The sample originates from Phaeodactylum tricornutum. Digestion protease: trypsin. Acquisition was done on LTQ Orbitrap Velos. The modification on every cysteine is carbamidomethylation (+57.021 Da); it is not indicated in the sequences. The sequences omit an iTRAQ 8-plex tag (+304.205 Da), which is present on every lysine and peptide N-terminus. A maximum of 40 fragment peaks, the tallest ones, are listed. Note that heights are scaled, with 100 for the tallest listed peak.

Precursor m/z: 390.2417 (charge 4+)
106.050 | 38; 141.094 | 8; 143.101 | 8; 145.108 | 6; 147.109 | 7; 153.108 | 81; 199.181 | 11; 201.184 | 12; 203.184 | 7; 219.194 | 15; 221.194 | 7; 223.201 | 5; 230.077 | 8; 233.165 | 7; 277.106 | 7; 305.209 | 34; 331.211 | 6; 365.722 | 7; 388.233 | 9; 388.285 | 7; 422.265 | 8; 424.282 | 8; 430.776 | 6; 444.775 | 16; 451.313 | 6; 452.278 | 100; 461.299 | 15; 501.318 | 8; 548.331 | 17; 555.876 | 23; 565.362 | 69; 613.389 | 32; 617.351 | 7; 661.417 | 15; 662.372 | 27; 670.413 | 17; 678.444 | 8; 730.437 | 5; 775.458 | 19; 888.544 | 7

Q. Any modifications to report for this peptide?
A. No.

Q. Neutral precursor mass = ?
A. Evaluating 4 × (m/z − 1.00728) gives 1556.938 Da.

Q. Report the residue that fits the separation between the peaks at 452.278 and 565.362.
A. The separation is 113.084, consistent with leucine or isoleucine (L/I) at residue mass 113.084.

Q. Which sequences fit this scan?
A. FIIKDNIS (0.99)

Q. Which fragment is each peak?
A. y1 (106.050), DN internal (230.077), cleaved tag (305.209), a1 (424.282), b1 (452.278), KD internal (548.331), b4(2+) (555.876), b2 (565.362), b5(2+) (613.389), IKD internal (661.417), KDN internal (662.372), b6(2+) (670.413), b3 (678.444), IKDN internal (775.458)

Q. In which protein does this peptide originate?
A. Large ribosomal subunit protein uL16c (rpl16, A0T0I6), residues 131 to 138.